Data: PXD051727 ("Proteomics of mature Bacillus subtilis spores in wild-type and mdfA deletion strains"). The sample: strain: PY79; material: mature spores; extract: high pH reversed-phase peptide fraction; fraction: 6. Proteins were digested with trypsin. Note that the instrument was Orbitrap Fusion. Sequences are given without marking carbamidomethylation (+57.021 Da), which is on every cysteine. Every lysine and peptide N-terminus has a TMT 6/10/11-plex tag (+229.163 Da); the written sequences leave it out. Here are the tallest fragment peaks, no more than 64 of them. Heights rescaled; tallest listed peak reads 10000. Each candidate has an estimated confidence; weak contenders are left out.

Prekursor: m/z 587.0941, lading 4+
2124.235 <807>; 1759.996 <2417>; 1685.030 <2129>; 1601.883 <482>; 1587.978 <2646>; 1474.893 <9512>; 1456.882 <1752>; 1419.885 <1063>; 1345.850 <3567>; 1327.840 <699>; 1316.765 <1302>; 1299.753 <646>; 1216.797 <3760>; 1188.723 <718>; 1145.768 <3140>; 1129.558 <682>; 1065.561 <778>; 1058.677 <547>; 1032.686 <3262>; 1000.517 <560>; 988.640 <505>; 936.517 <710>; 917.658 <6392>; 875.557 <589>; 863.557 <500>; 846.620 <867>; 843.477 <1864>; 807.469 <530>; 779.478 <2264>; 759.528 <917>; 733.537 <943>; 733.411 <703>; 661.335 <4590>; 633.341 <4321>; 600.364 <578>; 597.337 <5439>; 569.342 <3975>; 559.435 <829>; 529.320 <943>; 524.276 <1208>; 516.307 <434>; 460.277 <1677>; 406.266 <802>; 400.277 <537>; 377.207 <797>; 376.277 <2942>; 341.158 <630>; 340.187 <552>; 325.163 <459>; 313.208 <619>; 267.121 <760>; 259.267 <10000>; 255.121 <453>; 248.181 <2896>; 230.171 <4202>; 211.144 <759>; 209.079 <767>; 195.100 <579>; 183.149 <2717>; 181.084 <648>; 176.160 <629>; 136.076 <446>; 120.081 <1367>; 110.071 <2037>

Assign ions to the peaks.
H immonium 110.07, F immonium 120.08, PI-CO internal 183.15, PI internal 211.14, intact tag 230.17, PIE internal 340.19, y1+ 376.28, b1+ 377.21, b2-CH4SO+ 460.28, b2+ 524.28, b3-CH4SO+ 597.34, a3+ 633.34, b3+ 661.34, y2+ 733.54, b5-CH4SO+ 807.47, y3+ 846.62, y4+ 917.66, b6-CH4SO+ 936.52, b6+ 1000.52, y5+ 1032.69, b7-CH4SO+ 1065.56, b7+ 1129.56, y6+ 1145.77, y7+ 1216.80, y8-H2O+ 1327.84, y8+ 1345.85, y9-H2O+ 1456.88, y9+ 1474.89, y10+ 1587.98, y11+ 1685.03

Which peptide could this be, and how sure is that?
1. M[Oxidation]FHPIEEALDALKK (prob. 0.99)

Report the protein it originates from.
Riboflavin biosynthesis protein RibBA (ribBA, P17620), residues 1 to 14.

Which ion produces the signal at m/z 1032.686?
Ion y5+ is the peak at m/z 1032.686: the last 5 residues (DALKK), charge 1+.